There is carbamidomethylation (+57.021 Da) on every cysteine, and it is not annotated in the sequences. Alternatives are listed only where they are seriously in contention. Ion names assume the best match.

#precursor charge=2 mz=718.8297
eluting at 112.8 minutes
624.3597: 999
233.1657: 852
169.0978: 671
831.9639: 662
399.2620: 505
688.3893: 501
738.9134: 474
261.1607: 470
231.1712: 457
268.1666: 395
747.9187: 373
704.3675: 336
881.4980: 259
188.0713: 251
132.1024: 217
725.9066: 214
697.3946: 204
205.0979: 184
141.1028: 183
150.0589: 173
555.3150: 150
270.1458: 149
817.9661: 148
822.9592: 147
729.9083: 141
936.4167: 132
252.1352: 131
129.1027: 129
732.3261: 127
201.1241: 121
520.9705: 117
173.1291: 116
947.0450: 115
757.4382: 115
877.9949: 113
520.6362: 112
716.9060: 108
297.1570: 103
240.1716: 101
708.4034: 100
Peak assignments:
ion	m/z
y1	205.0979
y7	936.4167
b2	201.1241
a2	173.1291
b3-H2O	297.1570
Best match: VTNWDDMEKIW
Conf.: 0.80
Neutral mass: 1435.645 Da

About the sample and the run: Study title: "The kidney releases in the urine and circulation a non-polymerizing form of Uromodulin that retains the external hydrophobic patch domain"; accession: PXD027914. Sample organism: Homo sapiens. Recorded for this sample: method: Orbitrap Fusion Lumos, chymotrypsin digest, EThcD. Proteins were cut into peptides with chymotrypsin. Note that fragmentation was by HCD.